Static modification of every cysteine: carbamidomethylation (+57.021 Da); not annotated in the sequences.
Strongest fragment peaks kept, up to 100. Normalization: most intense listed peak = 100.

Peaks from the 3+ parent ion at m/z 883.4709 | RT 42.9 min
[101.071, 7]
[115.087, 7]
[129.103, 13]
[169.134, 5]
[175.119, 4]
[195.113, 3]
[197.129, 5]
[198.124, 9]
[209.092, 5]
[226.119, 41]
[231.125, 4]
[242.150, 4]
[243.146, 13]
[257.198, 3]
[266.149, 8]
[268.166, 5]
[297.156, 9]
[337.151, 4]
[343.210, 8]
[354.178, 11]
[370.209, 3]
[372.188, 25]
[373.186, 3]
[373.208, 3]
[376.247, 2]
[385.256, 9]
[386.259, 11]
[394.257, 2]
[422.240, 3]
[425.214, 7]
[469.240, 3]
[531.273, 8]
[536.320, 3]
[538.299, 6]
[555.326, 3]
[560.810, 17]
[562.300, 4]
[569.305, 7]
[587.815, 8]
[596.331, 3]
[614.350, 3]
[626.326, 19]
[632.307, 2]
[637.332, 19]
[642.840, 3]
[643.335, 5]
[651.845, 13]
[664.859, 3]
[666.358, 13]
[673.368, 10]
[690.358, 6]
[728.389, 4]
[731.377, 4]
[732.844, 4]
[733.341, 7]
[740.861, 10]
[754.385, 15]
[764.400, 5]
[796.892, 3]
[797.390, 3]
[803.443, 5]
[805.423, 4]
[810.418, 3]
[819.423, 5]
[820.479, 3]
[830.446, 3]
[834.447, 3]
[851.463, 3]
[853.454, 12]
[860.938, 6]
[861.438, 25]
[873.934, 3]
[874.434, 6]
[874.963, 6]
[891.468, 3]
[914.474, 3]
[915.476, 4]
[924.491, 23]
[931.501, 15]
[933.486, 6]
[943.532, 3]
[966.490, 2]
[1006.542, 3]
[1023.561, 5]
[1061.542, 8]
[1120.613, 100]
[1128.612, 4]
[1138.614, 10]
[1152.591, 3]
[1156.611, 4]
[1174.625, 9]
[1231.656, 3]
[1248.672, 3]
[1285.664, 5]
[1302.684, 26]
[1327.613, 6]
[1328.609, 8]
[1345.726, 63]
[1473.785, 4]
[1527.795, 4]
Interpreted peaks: 175.119 y1 +R; 343.210 y3 +PA; 569.305 y5 +PE; 626.326 y6 +G; 754.385 y7 +Q; 853.454 y8 +V; 924.491 y9 +A; 1023.561 y10 +V; 1120.613 y11 +P; 560.810 y11^2; 1248.672 y12 +Q; 1345.726 y13 +P; 673.368 y13^2; 1473.785 y14 +Q; 1138.614 y22^2; 243.146 b2 +NK; 372.188 b3 +E; 469.240 b4 +P; 637.332 b6 +PA; 805.423 b8 +PA; 933.486 b9 +Q; 1061.542 b10 +Q; 531.273 b10^2; 1174.625 b11 +L; 587.815 b11^2; 1302.684 b12 +Q; 651.845 b12^2; 1527.795 b14 +PQ; 764.400 b14^2; 1006.542 y10-17; 1231.656 y12-17; 664.859 y13-17^2; 728.389 y14-18^2; 226.119 b2-17; 354.178 b3-18; 915.476 b9-18; 1156.611 b11-18; 1285.664 b12-17; 642.840 b12-18^2; 643.335 b12-17^2; 169.134 internal PV-28; 195.113 internal PP; 197.129 internal PV; 242.150 internal QL; 266.149 internal PPA; 268.166 internal PVA; 297.156 internal PAQ; 370.209 internal QQL; 422.240 internal PQPV; 425.214 internal PAQQ; 538.299 internal PAQQL; 562.300 internal PPAPAQ; 666.358 internal PAQQLQ; 101.071 Imm-Q
Peptide call: NKEPPAPAQQLQPQPVAVQGPEPAR isolated at M+1 - highly likely
Mods: none
Molecular formula: C116H187N35O36
Matched intensity: 72%
Protein: Putative divalent cation/proton antiporter TMEM165 (TMEM165, Q9HC07)
Taxon: Homo sapiens
Measured neutral mass: 2647.391 Da (M+1 peak)
Order not shown by the fragments: N1-K2, P5-A6, P7-A8, P21-E22, P23-A24

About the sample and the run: Organism(s): Homo sapiens. Proteins were subjected to digestion with trypsin. Spectra were acquired by HCD fragmentation.